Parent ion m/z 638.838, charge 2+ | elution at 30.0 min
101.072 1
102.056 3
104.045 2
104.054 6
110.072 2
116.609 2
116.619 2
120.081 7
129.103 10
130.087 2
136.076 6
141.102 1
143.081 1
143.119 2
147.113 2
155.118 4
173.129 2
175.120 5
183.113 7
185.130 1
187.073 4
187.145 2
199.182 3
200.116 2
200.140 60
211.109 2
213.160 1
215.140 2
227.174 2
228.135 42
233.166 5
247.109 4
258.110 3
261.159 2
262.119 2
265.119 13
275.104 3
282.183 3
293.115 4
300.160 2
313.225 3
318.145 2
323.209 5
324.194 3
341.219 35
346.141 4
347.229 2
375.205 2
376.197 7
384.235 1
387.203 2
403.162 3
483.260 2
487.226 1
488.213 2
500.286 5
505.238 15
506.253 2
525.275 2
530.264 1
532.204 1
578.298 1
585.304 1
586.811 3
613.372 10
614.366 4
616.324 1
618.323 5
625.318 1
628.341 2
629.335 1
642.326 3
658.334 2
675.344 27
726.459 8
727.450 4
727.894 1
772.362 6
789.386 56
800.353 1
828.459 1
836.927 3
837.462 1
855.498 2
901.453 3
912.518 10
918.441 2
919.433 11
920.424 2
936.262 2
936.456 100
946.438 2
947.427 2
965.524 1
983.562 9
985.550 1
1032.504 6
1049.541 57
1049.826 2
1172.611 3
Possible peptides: {"NLLFNGIESNR": "very high, 99%"}
Theoretical neutral mass: 1275.6571 Da
Explained intensity: 69%
Bond coverage: 8 of 10
From protein: Conserved hypothetical archaeal protein (MMP0021, Q6M196)
Organism: Methanococcus maripaludis
Residues the ladder does not order: N1-L2, S9-N10
Labelled peaks: 175.12 [y1], 376.20 [y3], 505.24 [y4], 618.32 [y5], 675.34 [y6], 789.39 [y7], 936.46 [y8], 1049.54 [y9], 525.28 [y9 2+], 228.14 [b2], 341.22 [b3], 487.23 [y4-H2O], 488.21 [y4-NH3], 772.36 [y7-NH3], 918.44 [y8-H2O], 919.43 [y8-NH3], 211.11 [b2-NH3], 323.21 [b3-H2O], 324.19 [b3-NH3], 585.30 [b5-NH3], 642.33 [b6-NH3], 200.14 [a2], 313.23 [a3], 199.18 [int LL-CO], 227.17 [int LL], 233.17 [int LF-CO], 261.16 [int LF], 262.12 [int FN], 375.21 [int LFN], 102.06 [immonium E], 120.08 [immonium F]

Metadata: Species in the dataset: Nitratidesulfovibrio vulgaris str. Hildenborough and Methanococcus maripaludis S2. The peptides result from digestion with trypsin. Tandem mass spectra were obtained on Orbitrap Exploris 480 by means of HCD fragmentation.